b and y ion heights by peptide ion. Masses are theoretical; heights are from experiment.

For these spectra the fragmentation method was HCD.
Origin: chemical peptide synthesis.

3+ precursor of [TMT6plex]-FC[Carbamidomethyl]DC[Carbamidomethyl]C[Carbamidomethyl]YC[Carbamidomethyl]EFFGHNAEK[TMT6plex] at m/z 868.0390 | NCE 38
m/z 690.398 (I=100) <y4>
m/z 576.355 (I=67) <y3>
m/z 652.296 (I=66) <b3>
m/z 376.276 (I=64) <y1>
m/z 972.357 (I=50) <b5>
m/z 505.318 (I=38) <y2>
m/z 884.479 (I=34) <y6>
m/z 812.327 (I=33) <b4>
m/z 1135.421 (I=25) <b6>
m/z 827.457 (I=21) <y5>
m/z 414.232 (I=20) <y5^2>
m/z 377.239 (I=16) <b1>
m/z 537.269 (I=16) <b2>
m/z 1031.547 (I=15) <y7>
m/z 1424.494 (I=15) <b8>
m/z 1295.452 (I=8) <b7>
m/z 442.743 (I=5) <y6^2>
m/z 1571.562 (I=5) <b9>
m/z 516.277 (I=4) <y7^2>
m/z 654.333 (I=4) <y9^2>
m/z 1178.616 (I=4) <y8>
m/z 589.811 (I=3) <y8^2>

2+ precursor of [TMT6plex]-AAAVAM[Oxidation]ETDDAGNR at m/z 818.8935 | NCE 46
m/z 417.220 (I=100) <y4>
m/z 443.282 (I=76) <b3>
m/z 372.244 (I=61) <b2>
m/z 301.207 (I=49) <b1>
m/z 542.350 (I=41) <b4>
m/z 532.247 (I=36) <y5>
m/z 175.119 (I=33) <y1>
m/z 613.387 (I=28) <b5>
m/z 647.274 (I=10) <y6>
m/z 346.183 (I=7) <y3>
m/z 748.322 (I=7) <y7>
m/z 289.162 (I=4) <y2>
m/z 877.365 (I=4) <y8>

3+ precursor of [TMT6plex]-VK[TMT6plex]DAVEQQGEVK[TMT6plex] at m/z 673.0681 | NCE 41
m/z 401.265 (I=100) <b3^2>
m/z 376.276 (I=46) <y1>
m/z 436.784 (I=40) <b4^2>
m/z 661.408 (I=38) <y4>
m/z 550.839 (I=31) <b6^2>
m/z 475.344 (I=29) <y2>
m/z 486.318 (I=22) <b5^2>
m/z 801.523 (I=19) <b3>
m/z 614.869 (I=18) <b7^2>
m/z 789.467 (I=11) <y5>
m/z 872.561 (I=11) <b4>
m/z 329.239 (I=9) <b1>
m/z 604.387 (I=8) <y3>
m/z 971.629 (I=8) <b5>
m/z 1100.672 (I=8) <b6>
m/z 678.898 (I=7) <b8^2>
m/z 707.409 (I=6) <b9^2>
m/z 771.930 (I=6) <b10^2>
m/z 917.525 (I=6) <y6>
m/z 1046.568 (I=5) <y7>
m/z 343.752 (I=4) <b2^2>
m/z 1228.730 (I=4) <b7>
m/z 1216.673 (I=3) <y9>
m/z 686.497 (I=2) <b2>
m/z 844.983 (I=2) <y11^2>
m/z 1145.636 (I=2) <y8>
m/z 821.464 (I=1) <b11^2>
m/z 1331.700 (I=1) <y10>
m/z 1542.853 (I=1) <b10>

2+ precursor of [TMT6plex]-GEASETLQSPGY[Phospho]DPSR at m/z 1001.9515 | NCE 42
m/z 359.204 (I=100) <y3>
m/z 175.119 (I=20) <y1>
m/z 416.234 (I=16) <b2>
m/z 703.346 (I=13) <b5>
m/z 804.394 (I=12) <b6>
m/z 487.271 (I=8) <b3>
m/z 574.303 (I=7) <b4>
m/z 287.192 (I=6) <b1>
m/z 917.478 (I=6) <b7>
m/z 1045.536 (I=6) <b8>
m/z 871.335 (I=4) <y7>
m/z 262.151 (I=2) <y2>
m/z 958.367 (I=2) <y8>
m/z 1132.568 (I=2) <b9>

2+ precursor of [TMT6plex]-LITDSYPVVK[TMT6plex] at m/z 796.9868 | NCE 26
m/z 671.465 (I=100) <y4>
m/z 672.413 (I=86) <b4>
m/z 922.508 (I=72) <b6>
m/z 921.561 (I=70) <y6>
m/z 376.276 (I=65) <y1>
m/z 343.254 (I=58) <b1>
m/z 456.338 (I=48) <b2>
m/z 1137.635 (I=38) <y8>
m/z 759.445 (I=29) <b5>
m/z 475.344 (I=28) <y2>
m/z 1250.719 (I=28) <y9>
m/z 1217.698 (I=22) <b9>
m/z 834.529 (I=20) <y5>
m/z 557.386 (I=17) <b3>
m/z 1036.588 (I=16) <y7>
m/z 1118.630 (I=15) <b8>
m/z 574.413 (I=4) <y3>
m/z 1019.561 (I=4) <b7>

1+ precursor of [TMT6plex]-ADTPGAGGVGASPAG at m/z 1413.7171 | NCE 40
m/z 416.234 (I=100) <b2>
m/z 517.282 (I=28) <b3>
m/z 301.207 (I=17) <b1>
m/z 671.356 (I=12) <b5>
m/z 856.436 (I=11) <b8>
m/z 244.129 (I=9) <y3>
m/z 742.393 (I=7) <b6>
m/z 799.415 (I=7) <b7>
m/z 1012.526 (I=4) <b10>
m/z 955.505 (I=3) <b9>
m/z 331.161 (I=2) <y4>
m/z 614.335 (I=2) <b4>
m/z 1083.563 (I=1) <b11>

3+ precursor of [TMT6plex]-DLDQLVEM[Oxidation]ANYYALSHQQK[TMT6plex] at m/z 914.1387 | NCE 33
m/z 856.484 (I=100) <y5>
m/z 913.519 (I=97) <b6>
m/z 632.393 (I=91) <y3>
m/z 814.451 (I=88) <b5>
m/z 504.334 (I=72) <y2>
m/z 385.230 (I=63) <y4^2>
m/z 573.308 (I=60) <b3>
m/z 376.276 (I=54) <y1>
m/z 1040.605 (I=52) <y7>
m/z 1042.562 (I=52) <b7>
m/z 701.367 (I=49) <b4>
m/z 969.568 (I=41) <y6>
m/z 428.746 (I=39) <y5^2>
m/z 769.452 (I=38) <y4>
m/z 1203.668 (I=33) <y8>
m/z 520.806 (I=27) <y7^2>
m/z 485.288 (I=26) <y6^2>
m/z 602.338 (I=26) <y8^2>
m/z 345.197 (I=21) <b1>
m/z 683.869 (I=16) <y9^2>
m/z 458.281 (I=14) <b2>
m/z 1260.634 (I=14) <b9>
m/z 740.891 (I=10) <y10^2>
m/z 1189.597 (I=9) <b8>
m/z 776.409 (I=7) <y11^2>
m/z 1366.732 (I=7) <y9>
m/z 1374.677 (I=7) <b10>
m/z 849.927 (I=6) <y12^2>
m/z 1480.775 (I=6) <y10>
m/z 1119.041 (I=4) <b17^2>
m/z 1537.741 (I=4) <b11>
m/z 1700.804 (I=3) <b12>
m/z 316.700 (I=2) <y3^2>

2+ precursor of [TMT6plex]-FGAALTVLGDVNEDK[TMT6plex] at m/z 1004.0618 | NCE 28
m/z 376.276 (I=100) <y1>
m/z 1005.505 (I=65) <y7>
m/z 833.457 (I=57) <y5>
m/z 1002.619 (I=57) <b8>
m/z 689.418 (I=52) <b5>
m/z 889.534 (I=52) <b7>
m/z 1118.589 (I=48) <y8>
m/z 576.334 (I=43) <b4>
m/z 790.466 (I=39) <b6>
m/z 1318.705 (I=39) <y10>
m/z 734.388 (I=30) <y4>
m/z 1174.667 (I=30) <b10>
m/z 1631.848 (I=30) <b14>
m/z 505.297 (I=26) <b3>
m/z 1217.657 (I=26) <y9>
m/z 377.239 (I=22) <b1>
m/z 491.303 (I=22) <y2>
m/z 1431.789 (I=17) <y11>
m/z 1502.826 (I=17) <y12>
m/z 434.260 (I=13) <b2>
m/z 948.484 (I=13) <y6>
m/z 1059.640 (I=13) <b9>
m/z 1273.735 (I=13) <b11>
m/z 1630.885 (I=9) <y14>
m/z 620.345 (I=4) <y3>

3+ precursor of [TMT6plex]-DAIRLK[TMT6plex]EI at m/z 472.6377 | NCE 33
m/z 536.358 (I=100) <y7^2>
m/z 345.197 (I=51) <b1>
m/z 416.234 (I=46) <b2>
m/z 343.213 (I=30) <b4^2>
m/z 529.318 (I=24) <b3>
m/z 618.402 (I=20) <y3>
m/z 731.486 (I=18) <y4>
m/z 132.102 (I=8) <y1>
m/z 444.297 (I=8) <y5^2>
m/z 500.839 (I=7) <y6^2>
m/z 366.247 (I=4) <y4^2>
m/z 261.145 (I=3) <y2>
m/z 399.755 (I=3) <b5^2>